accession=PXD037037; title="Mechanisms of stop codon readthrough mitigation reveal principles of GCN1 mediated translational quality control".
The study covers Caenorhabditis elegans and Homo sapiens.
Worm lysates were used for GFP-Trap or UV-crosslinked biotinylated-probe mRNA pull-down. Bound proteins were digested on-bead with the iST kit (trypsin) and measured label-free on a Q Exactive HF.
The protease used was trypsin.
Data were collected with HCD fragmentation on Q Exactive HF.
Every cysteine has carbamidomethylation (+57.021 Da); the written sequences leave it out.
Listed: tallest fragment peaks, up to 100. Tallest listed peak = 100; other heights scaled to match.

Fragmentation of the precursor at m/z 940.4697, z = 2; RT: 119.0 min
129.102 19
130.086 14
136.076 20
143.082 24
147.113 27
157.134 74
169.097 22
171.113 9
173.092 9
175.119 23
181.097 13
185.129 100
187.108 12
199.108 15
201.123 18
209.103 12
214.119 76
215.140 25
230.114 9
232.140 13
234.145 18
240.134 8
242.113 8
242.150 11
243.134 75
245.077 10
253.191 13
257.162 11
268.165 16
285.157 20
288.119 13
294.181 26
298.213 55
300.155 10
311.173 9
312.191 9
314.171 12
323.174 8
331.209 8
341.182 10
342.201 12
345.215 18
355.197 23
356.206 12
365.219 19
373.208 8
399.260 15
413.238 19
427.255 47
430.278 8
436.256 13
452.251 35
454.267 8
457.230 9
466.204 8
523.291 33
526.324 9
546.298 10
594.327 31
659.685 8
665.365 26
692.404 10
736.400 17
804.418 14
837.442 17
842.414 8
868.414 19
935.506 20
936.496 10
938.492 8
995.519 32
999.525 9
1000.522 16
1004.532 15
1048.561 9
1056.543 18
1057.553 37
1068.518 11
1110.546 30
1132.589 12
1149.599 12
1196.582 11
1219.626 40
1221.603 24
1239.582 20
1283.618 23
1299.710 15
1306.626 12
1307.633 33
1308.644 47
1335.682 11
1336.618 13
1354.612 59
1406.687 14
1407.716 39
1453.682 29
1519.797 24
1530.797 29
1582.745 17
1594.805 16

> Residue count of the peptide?
Residue count: 19.

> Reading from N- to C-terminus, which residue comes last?
Lysine, symbol K.

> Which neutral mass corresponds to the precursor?
Applying (m/z − 1.00728) × 2 yields 1878.925 Da.

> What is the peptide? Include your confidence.
AIIEVDEDGTTAAAASAFK
Estimated confidence: confident

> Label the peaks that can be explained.
147.113,y1+
294.181,y2+
365.219,y3+
452.251,y4+
523.291,y5+
594.327,y6+
665.365,y7+
736.400,y8+
837.442,y9+
938.492,y10+
995.519,y11+
1110.546,y12+
1239.582,y13+
1354.612,y14+
1453.682,y15+
185.129,b2+
298.213,b3+
427.255,b4+
526.324,b5+
129.102,y1-H2O+
130.086,y1-NH3+
1336.618,y14-H2O+
157.134,a2+
399.260,a4+
214.119,internal AAA
230.114,internal AAS
285.157,internal AAAA
342.201,internal IEV
457.230,internal IEVD

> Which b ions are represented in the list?
b2, b3, b4 and b5.

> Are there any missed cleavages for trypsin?
No missed cleavages.

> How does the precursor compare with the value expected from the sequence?
The deviation from the calculated m/z of 940.4678 is +2.0 ppm.

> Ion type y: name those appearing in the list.
y1, y2, y3, y4, y5, y6, y7, y8, y9, y10, y11, y12, y13, y14 and y15.